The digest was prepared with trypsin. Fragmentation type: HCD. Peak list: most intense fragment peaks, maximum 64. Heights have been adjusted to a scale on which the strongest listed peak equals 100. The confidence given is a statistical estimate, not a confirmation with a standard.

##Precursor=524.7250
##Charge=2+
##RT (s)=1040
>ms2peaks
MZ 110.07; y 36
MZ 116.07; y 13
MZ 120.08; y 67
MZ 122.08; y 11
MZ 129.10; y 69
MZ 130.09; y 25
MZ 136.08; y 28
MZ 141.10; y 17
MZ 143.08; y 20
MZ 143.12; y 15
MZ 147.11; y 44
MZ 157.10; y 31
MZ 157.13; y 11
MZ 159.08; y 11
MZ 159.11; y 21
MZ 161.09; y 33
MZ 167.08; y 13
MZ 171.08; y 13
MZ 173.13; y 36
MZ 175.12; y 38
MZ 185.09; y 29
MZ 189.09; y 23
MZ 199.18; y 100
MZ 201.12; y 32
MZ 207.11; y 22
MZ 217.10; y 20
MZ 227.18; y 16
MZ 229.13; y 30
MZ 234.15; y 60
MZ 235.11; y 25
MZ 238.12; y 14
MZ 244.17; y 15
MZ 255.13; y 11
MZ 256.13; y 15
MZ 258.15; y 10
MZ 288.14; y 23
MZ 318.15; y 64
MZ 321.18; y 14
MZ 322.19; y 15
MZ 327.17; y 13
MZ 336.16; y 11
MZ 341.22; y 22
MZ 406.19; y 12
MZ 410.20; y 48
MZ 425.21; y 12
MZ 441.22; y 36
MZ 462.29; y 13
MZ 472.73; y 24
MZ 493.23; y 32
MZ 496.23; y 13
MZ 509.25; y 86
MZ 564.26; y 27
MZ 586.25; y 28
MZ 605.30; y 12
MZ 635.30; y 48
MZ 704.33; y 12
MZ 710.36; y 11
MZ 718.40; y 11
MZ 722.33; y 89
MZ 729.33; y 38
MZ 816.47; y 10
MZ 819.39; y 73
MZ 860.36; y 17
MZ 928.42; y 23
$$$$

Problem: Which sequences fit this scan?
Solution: TSMGGYMSSK
Confidence: 99%
Next best: none found

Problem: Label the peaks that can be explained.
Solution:
ion	m/z
y1-H2O	129.10
y1-NH3	130.09
Y immonium	136.08
y1	147.11
a2	161.09
b2-H2O	171.08
b2	189.09
y2	234.15
y3	321.18
y7	729.33
y8	860.36

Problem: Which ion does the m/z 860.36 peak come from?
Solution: Peak m/z 860.36 -> y8: the last 8 residues (MGGYMSSK), charge 1+.

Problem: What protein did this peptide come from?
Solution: Heat shock protein 90 (LOC100125696, F4Y594), residues 595 to 604 (shared; other genes: 6).